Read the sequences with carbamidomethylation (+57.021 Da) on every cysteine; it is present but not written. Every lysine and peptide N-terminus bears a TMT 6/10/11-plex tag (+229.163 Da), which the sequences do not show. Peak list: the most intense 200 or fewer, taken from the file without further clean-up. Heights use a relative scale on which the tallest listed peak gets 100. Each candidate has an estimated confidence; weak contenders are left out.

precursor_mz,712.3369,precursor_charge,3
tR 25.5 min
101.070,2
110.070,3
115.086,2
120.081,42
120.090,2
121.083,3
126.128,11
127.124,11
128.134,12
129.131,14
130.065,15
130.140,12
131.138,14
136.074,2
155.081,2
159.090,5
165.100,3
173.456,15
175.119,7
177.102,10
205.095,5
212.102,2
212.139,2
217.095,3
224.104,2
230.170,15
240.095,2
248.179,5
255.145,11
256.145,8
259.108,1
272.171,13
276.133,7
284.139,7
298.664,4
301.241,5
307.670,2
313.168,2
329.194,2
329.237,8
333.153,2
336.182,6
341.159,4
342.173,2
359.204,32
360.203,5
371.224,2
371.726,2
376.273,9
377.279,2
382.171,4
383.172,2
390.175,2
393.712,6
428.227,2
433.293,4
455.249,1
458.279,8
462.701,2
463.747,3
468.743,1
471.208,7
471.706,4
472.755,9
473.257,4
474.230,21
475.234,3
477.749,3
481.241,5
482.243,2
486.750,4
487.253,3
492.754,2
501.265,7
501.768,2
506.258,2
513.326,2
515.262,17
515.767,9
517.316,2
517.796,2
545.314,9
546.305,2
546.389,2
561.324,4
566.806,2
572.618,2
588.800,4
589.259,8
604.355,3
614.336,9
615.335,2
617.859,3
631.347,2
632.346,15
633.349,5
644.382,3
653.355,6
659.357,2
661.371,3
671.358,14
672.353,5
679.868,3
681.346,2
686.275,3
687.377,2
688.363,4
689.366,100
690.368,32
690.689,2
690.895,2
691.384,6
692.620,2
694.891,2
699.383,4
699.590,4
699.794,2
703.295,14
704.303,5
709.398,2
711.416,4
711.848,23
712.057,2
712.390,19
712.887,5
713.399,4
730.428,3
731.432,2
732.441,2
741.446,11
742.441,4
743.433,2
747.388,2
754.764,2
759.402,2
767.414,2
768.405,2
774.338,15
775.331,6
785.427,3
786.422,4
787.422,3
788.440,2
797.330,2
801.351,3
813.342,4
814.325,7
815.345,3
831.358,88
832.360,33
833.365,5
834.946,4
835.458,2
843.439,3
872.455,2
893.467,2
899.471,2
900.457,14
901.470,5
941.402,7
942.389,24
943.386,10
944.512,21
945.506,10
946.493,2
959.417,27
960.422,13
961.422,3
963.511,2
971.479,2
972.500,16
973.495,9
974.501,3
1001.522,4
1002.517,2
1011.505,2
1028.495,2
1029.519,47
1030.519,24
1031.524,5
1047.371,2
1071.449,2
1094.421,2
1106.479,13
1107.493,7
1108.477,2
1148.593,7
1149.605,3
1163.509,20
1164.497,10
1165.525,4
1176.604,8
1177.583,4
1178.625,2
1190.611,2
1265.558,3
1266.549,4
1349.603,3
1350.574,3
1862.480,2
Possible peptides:
  VESSGPWGFQGANDDSPR, probability 99%
Modified residues: only the fixed ones | Chemical formula: C89[13C]4H136N25[15N]O32 | Calculated monoisotopic mass: 2133.9919 Da | Precursor mass error: -1.4 ppm | Explained intensity: 65% | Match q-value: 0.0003 | Measured neutral mass: 2133.989 Da | Residues the ladder does not order: none
Peak assignments:
101.070  imm(Q)
120.081  imm(F)
121.083  imm(F) 13C
126.128  tag reporter
127.124  tag reporter
128.134  tag reporter
129.131  tag reporter
130.140  tag reporter
131.138  tag reporter
155.081  int(GP)
159.090  imm(W)
175.119  y(1)
177.102  int(GF-CO)
205.095  int(GF)
230.170  tag ion
255.145  y(2)-NH3
256.145  int(PW-CO)
272.171  y(2)
276.133  int(FQ)
284.139  int(PW)
301.241  a(1)
329.237  b(1)
333.153  int(GFQ)
341.159  int(GPW)
342.173  y(3)-NH3
359.204  y(3)
360.203  y(3) 13C
390.175  int(GFQG)
458.279  b(2)
471.208  y(9)-H2O 2+
471.706  y(9)-H2O 2+ 13C
474.230  y(4)
475.234  y(4) 13C
517.316  a(3)
545.314  b(3)
589.259  y(5)
614.336  b(4)-H2O
615.335  b(4)-H2O 13C
632.346  b(4)
633.349  b(4) 13C
661.371  a(5)
671.358  b(5)-H2O
686.275  y(6)-NH3
689.366  b(5)
690.368  b(5) 13C
703.295  y(6)
704.303  y(6) 13C
768.405  b(6)-H2O
774.338  y(7)
786.422  b(6)
787.422  b(6) 13C
813.342  y(8)-H2O
814.325  y(8)-NH3
831.358  y(8)
832.360  y(8) 13C
833.365  y(8) 13C2
941.402  y(9)-H2O
942.389  y(9)-NH3
943.386  y(9)-NH3 13C
959.417  y(9)
960.422  y(9) 13C
961.422  y(9) 13C2
972.500  b(7)
973.495  b(7) 13C
974.501  b(7) 13C2
1001.522  a(8)
1002.517  a(8) 13C
1011.505  b(8)-H2O
1029.519  b(8)
1030.519  b(8) 13C
1031.524  b(8) 13C2
1106.479  y(10)
1163.509  y(11)

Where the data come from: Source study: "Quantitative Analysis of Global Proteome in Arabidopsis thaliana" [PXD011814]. The sample material stems from Arabidopsis thaliana. Protease for the digest: trypsin. Tandem mass spectra were obtained on Q Exactive by means of HCD fragmentation.